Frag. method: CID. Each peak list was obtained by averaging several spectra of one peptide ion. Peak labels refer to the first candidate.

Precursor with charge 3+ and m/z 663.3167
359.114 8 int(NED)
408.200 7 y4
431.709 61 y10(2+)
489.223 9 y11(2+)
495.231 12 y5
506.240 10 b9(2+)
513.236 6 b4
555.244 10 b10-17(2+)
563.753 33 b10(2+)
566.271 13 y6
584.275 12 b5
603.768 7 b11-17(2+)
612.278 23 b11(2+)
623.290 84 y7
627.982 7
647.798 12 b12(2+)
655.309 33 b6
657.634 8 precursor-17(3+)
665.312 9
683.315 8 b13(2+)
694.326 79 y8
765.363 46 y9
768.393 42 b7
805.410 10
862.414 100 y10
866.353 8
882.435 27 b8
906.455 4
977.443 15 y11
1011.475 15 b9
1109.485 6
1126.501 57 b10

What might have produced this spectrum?
FLDHAAINEDPAAGASSSSK (prob. 99%)

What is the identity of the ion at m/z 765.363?
m/z 765.363 corresponds to y9, i.e. the last 9 residues (AAGASSSSK), charge 1+.

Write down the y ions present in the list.
y4, y5, y6, y7, y8, y9, y10 and y11.

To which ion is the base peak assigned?
m/z 862.414 = y10; the last 10 residues (PAAGASSSSK), charge 1+.